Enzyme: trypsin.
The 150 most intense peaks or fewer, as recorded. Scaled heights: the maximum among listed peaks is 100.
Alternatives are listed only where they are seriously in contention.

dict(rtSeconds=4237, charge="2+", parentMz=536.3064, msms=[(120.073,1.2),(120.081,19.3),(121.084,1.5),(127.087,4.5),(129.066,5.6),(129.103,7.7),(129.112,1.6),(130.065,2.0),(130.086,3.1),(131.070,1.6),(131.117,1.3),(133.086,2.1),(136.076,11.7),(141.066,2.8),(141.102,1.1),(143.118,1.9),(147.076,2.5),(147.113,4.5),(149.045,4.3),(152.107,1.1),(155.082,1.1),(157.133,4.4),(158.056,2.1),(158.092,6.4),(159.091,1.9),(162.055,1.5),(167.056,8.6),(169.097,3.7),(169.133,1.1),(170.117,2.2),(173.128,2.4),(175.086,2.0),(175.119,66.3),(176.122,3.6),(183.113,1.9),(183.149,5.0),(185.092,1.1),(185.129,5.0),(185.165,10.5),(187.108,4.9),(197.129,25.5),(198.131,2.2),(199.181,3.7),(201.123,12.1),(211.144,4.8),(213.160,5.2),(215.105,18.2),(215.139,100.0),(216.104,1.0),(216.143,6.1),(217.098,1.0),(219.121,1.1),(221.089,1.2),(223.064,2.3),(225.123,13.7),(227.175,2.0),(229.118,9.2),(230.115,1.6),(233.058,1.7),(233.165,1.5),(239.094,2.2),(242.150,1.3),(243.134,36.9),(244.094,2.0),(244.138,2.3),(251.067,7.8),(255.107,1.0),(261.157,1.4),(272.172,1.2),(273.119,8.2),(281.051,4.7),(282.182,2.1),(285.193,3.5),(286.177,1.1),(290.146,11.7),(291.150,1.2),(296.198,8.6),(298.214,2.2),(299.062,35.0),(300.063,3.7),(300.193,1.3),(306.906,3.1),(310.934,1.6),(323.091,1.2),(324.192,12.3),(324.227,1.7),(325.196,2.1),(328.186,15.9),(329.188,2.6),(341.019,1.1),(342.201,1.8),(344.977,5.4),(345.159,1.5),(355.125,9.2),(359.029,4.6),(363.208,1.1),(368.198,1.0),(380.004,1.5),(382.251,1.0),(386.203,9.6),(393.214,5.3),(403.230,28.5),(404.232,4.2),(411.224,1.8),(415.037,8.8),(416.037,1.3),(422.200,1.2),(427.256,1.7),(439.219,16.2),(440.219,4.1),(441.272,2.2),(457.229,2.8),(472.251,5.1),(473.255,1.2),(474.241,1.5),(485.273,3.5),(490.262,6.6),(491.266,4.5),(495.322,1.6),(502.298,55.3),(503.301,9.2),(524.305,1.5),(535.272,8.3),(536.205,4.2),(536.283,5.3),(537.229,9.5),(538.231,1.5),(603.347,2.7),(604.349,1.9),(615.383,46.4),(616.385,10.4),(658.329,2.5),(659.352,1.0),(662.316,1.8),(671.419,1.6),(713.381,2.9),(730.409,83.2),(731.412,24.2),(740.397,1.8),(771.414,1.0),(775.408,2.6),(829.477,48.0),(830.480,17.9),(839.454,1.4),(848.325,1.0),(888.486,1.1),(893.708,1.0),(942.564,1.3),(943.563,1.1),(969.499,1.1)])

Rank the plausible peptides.
ELVDIVLDR
Probability: 0.99
Lower-ranked matches: -

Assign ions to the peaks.
158.092	y1-NH3
175.119	y1
176.122	y1 M+1
185.165	LV-CO internal
201.123	DI-CO internal
213.160	LV internal
215.139	a2
216.143	a2 M+1
225.123	b2-H2O
229.118	DI internal
243.134	b2
244.138	b2 M+1
273.119	y2-NH3
290.146	y2
291.150	y2 M+1
324.192	b3-H2O
325.196	b3-H2O M+1
328.186	LVD internal
329.188	LVD internal M+1
342.201	b3
386.203	y3-NH3
403.230	y3
404.232	y3 M+1
427.256	VDIV internal
439.219	b4-H2O
440.219	b4-H2O M+1
441.272	LVDI internal
457.229	b4
485.273	y4-NH3
502.298	y4
503.301	y4 M+1
615.383	y5
616.385	y5 M+1
713.381	y6-NH3
730.409	y6
731.412	y6 M+1
829.477	y7
830.480	y7 M+1
942.564	y8
943.563	y8 M+1
Probably co-isolated: ALILWPAER (2+), giving b2 185.129, b3 298.214, y4 472.251, y5 658.329, y6 771.414